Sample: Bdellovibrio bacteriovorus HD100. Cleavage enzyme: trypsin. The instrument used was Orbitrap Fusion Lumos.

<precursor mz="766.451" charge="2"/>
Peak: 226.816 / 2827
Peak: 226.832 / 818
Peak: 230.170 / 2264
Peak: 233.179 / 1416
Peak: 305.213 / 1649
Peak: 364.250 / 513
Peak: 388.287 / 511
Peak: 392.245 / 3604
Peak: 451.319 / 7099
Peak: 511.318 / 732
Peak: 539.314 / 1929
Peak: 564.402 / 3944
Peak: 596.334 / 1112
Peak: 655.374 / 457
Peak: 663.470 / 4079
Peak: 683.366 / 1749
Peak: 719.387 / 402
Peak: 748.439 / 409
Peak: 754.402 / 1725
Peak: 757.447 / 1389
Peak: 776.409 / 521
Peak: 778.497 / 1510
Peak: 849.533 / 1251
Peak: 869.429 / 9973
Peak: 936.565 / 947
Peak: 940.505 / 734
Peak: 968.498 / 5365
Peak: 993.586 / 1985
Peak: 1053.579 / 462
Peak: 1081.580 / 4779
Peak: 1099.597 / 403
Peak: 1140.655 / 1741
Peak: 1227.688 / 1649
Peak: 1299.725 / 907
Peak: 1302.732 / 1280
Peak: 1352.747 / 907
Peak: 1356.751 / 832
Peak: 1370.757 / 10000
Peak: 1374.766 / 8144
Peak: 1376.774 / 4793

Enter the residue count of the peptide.
It has 9 residues.

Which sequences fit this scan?
(+304.21)-SFGSADVLK(+304.21) - high, 99%

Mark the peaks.
y1+ at 451.319, y2+ at 564.402, y3+ at 663.470, y4+ at 778.497, y5+ at 849.533, y6+ at 936.565, y7+ at 993.586, y8+ at 1140.655, b1+ at 392.245, b2+ at 539.314, b3+ at 596.334, b4+ at 683.366, b5+ at 754.402, b6+ at 869.429, b7+ at 968.498, b8+ at 1081.580, a1+ at 364.250, a2+ at 511.318, a4+ at 655.374, a7+ at 940.505, a8+ at 1053.579, parent-H2O++ at 757.447, intact tag at 305.213